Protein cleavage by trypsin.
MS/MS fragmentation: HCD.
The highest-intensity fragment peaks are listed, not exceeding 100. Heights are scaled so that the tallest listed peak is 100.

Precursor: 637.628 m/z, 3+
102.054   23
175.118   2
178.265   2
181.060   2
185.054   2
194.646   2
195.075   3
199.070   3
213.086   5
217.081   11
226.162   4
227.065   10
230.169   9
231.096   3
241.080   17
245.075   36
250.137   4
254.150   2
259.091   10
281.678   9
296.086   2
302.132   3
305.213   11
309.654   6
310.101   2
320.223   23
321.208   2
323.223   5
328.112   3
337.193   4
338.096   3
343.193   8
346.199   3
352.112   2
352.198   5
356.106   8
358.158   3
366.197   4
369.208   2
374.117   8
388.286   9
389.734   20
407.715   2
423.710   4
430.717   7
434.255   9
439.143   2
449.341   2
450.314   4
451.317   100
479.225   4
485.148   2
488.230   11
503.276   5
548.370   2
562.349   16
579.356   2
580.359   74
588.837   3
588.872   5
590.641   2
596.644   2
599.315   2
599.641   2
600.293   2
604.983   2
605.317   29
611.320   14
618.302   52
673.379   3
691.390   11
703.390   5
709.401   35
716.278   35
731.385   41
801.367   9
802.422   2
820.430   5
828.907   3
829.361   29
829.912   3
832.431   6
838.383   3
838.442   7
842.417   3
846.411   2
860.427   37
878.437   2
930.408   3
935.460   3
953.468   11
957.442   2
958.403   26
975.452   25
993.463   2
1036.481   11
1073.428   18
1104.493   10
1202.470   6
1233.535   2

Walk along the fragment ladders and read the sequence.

Neutral mass 1909.862 Da (precursor m/z 637.628, 3+).

From a start of water plus a proton (19.018), the y ions read from the C-terminal end:
y1 451.317: +432.299 = K(+304.21)
y2 580.359: +129.042 = E
y3 709.401: +129.042 = E
y4 838.442: +129.041 = E
y5 953.468: +115.026 = D
Last y ion to whole peptide (MH+): 957.40 = a gap, not read here

Here is the b series, read from the N-terminus and starting from a proton (1.007):
b1 434.255: +433.248 = E with the terminal +304.21
b(n) 716.278: +282.023 = a gap, not read here
b(n) 829.361: +113.083 = L/I
b(n) 958.403: +129.042 = E
b(n) 1073.428: +115.025 = D
b(n) 1202.470: +129.042 = E
From the final b ion to the whole peptide (MH+ minus water): 690.39 = a gap, not read here

Together the steps give (tmtpro)-E<282.023>LEDEEEK(tmtpro), with each open stretch written as its mass. Mass does not tell L from I, so L stands for either.

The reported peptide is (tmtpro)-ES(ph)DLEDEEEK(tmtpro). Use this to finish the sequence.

S(ph)D accounts for the 282.023 gap (calc. 282.025).
Peptide mass: 1909.869 Da (calculated).

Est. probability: 99%
Explained peaks:
immonium E: 102.054
int. ED-CO: 217.081
y1++: 226.162
int. ED-H2O: 227.065
int. EE-CO: 231.096
int. EE-H2O: 241.080
int. ED: 245.075
int. EE: 259.091
y2-H2O++: 281.678
cleaved tag: 305.213
y3-H2O++: 346.199
int. EDE-H2O: 356.106
int. DLE: 358.158
int. EDE: 374.117
b1: 434.255
y1: 451.317
b2-H3PO4: 503.276
y2-H2O: 562.349
y2: 580.359
b3-H3PO4: 618.302
y3-H2O: 691.390
y3: 709.401
b3: 716.278
b4-H3PO4: 731.385
a4: 801.367
y4-H2O: 820.430
b4: 829.361
y4: 838.442
b5-H3PO4: 860.427
a5: 930.408
y5-H2O: 935.460
y5: 953.468
b5: 958.403
b6-H3PO4: 975.452
b6: 1073.428
b7-H3PO4: 1104.493
b7: 1202.470
b8-H3PO4: 1233.535